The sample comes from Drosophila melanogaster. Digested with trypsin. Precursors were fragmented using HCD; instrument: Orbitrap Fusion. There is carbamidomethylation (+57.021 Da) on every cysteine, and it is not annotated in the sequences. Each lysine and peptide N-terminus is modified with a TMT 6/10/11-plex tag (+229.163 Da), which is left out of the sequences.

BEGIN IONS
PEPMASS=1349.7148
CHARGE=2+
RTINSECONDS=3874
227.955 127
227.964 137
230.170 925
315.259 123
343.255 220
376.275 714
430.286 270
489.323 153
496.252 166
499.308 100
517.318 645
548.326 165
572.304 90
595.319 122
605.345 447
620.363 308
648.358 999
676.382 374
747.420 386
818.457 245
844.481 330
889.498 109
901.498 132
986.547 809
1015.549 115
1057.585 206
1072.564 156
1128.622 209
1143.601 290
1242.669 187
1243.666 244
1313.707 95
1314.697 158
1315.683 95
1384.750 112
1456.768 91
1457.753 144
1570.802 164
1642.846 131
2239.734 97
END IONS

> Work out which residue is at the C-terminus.
Lysine, symbol K.

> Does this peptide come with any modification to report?
No modifications to list.

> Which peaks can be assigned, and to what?
y1 +K = 376.275, y3 +GD = 548.326, y4 +G = 605.345, y5 +A = 676.382, y6 +A = 747.420, y7 +A = 818.457, y8 +A = 889.498, y9 +P = 986.547, y10 +A = 1057.585, y11 +A = 1128.622, y13 +AD = 1314.697, y15 +AA = 1456.768, b1 +L = 343.255, b2 +S = 430.286, b3 +S = 517.318, b4 +M = 648.358, b6 +PV = 844.481, b7 +G = 901.498, b9 +GG = 1015.549, b10 +G = 1072.564, b11 +A = 1143.601, b12 +V = 1242.669, b13 +A = 1313.707, b14 +A = 1384.750, b16 +AD = 1570.802, b3-18 = 499.308, a1 = 315.259, a3 = 489.323, a4 = 620.363, whole tag = 230.170, b12 isotope = 1243.666

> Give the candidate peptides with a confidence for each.
LSSMPVGGGGAVAAADAAPAAAAGGDK
Posterior probability: 99%